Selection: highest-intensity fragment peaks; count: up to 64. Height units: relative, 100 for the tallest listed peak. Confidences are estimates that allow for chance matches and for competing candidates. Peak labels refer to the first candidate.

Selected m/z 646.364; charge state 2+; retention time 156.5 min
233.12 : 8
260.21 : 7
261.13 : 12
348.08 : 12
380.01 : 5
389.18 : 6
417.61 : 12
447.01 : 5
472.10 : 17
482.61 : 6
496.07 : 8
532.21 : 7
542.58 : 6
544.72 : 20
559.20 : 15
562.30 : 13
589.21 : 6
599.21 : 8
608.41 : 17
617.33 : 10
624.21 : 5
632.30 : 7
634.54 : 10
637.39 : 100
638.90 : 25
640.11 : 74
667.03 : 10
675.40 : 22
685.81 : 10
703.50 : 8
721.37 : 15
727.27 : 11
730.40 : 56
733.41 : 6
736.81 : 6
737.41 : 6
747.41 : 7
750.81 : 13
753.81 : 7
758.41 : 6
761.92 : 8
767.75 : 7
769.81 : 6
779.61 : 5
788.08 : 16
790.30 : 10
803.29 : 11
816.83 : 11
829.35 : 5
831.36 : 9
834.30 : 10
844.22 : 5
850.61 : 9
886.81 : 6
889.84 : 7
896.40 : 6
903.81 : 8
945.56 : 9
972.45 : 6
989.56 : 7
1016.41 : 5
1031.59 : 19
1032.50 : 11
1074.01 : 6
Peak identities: [(233.12, "a_2"), (261.13, "b_2"), (348.08, "b_3"), (389.18, "y_3"), (562.30, "b_5"), (617.33, "y_5"), (637.39, "prec-H2O++"), (675.40, "b_6"), (730.40, "y_6"), (790.30, "b_7"), (1016.41, "b_9"), (1031.59, "y_9"), (1032.50, "y_9 isotope")]
Ranked matches:
  IFSDVIDLIEK, almost certain, 99%
PTMs: none; Molecular formula: C60H98N12O19; Share of listed intensity explained: 35%; Backbone bonds with an ion: 7 of 10; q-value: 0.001; Neutral mass: 1290.713 Da; Order taken from the database: I1-F2, D4-V5, E10-K11

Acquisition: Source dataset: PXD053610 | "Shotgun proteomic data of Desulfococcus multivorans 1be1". Material from Desulfococcus multivorans DSM 2059 was analysed. The sample: strain: 1be1 (DSM 2059); material: cells; extract: whole-cell lysate, tryptic digest (soluble proteins, shotgun). The digesting enzyme was trypsin. MS instrument: Bruker Daltonics amaZon series. The fragment scans are low resolution (about ±0.5 m/z).